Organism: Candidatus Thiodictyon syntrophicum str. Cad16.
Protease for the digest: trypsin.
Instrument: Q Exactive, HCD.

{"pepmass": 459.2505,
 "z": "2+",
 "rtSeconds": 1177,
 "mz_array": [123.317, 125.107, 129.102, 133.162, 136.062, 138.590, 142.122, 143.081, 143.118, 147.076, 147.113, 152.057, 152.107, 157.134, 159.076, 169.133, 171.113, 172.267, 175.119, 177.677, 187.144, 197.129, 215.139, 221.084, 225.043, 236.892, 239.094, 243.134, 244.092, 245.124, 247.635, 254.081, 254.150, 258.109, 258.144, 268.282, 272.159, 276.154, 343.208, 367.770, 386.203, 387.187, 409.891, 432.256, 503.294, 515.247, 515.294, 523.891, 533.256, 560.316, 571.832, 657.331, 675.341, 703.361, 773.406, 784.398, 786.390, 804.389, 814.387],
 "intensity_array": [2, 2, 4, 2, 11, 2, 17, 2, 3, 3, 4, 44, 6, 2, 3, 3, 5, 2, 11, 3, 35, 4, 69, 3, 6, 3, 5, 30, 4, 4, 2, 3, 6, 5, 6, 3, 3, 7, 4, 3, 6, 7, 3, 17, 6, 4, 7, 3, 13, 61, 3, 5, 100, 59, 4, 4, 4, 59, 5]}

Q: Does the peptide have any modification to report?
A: Nope.

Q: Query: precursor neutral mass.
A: M = (m/z − 1.00728) × 2 = 916.486 Da.

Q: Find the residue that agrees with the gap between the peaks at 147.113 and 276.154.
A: The gap equals 129.041 and corresponds to glutamate (E), which has a residue mass of 129.043.

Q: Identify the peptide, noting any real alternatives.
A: LTGLEQEK
Estimated confidence: confident, 98%

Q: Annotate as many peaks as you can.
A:
y1-H2O: 129.102
y1: 147.113
a2: 187.144
b2-H2O: 197.129
b2: 215.139
b3-H2O: 254.150
y2-H2O: 258.144
b3: 272.159
y2: 276.154
y3-H2O: 386.203
y3-NH3: 387.187
y4-H2O: 515.247
y4: 533.256
y6: 703.361
Further peaks fit a co-eluting peptide: IEDGAGLSR, charge 2, m/z 459.24; its peaks: y1 175.119, b2 243.134, y4 432.256, y5 503.294, y6 560.316, y7 675.341